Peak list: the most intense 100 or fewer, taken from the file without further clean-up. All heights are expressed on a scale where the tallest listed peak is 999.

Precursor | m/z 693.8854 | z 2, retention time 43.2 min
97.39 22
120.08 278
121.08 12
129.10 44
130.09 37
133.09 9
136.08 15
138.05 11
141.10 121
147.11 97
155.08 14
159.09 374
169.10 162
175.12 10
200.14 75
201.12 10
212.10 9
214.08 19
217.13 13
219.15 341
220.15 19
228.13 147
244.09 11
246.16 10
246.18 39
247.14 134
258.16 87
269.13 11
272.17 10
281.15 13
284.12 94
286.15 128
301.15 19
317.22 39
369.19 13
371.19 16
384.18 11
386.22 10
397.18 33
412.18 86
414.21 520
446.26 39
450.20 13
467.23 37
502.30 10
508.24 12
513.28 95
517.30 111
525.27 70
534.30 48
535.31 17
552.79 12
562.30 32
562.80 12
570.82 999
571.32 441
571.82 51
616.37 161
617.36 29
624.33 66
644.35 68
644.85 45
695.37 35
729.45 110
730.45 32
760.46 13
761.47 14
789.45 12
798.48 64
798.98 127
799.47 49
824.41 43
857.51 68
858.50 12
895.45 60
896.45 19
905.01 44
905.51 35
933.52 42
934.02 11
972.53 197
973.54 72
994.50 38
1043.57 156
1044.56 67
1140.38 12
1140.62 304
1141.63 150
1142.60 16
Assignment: VFPADQLVAEAVK
P(correct): 0.99
Alternatives: none found
Theoretical neutral mass: 1385.7555 Da | Error: +0.6 ppm | Backbone bonds with an ion: 12 of 12 | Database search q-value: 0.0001 | Protein: Probable enoyl-CoA hydratase, mitochondrial (NEZAVI_LOCUS7699, A0A9P0MLT3) | Residues: 215-227 | Neutral mass: 1385.756 Da | Order taken from the database: none
What each peak is: y11 2+ at 570.82 | y11 2+ 13C at 571.32 | a2 at 219.15 | y11 at 1140.62 | imm. F at 120.08 | y9 at 972.53 | PA internal at 169.10 | y6 at 616.37 | y10 at 1043.57 | y11 13C at 1141.63 | b2 at 247.14 | PA-CO internal at 141.10 | y5 at 517.30 | y7 at 729.45 | y1 at 147.11 | y10-H2O 2+ at 513.28 | PAD internal at 284.12 | PADQ internal at 412.18 | y9 13C at 973.54 | PADQL internal at 525.27 | y12 2+ at 644.35 | y8 at 857.51 | y10 13C at 1044.56 | PADQLV internal at 624.33 | y11 2+ 13C2 at 571.82 | y12 2+ 13C at 644.85 | y1-H2O at 129.10 | y4 at 446.26 | y3 at 317.22 | y2 at 246.18 | y1-NH3 at 130.09 | y7 13C at 730.45 | y11-NH3 2+ at 562.30 | y6 13C at 617.36 | a2 13C at 220.15 | y11-NH3 2+ 13C at 562.80 | imm. F 13C at 121.08 | DQ internal at 244.09

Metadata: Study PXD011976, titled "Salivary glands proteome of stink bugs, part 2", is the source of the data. In terms of species, the sample is from Nezara viridula. Salivary glands from four mature females dissected, crushed and sonicated in extraction buffer; reduced, alkylated, cleaned up with a 2D Clean-Up Kit, digested in solution with trypsin; LC-MS/MS on Q Exactive Plus, positive ion mode. Sample details: material: salivary glands; sex and stage: mature female; extract: soluble protein extract, trypsin digest. Proteolysis: trypsin. Instrument used: Q Exactive Plus.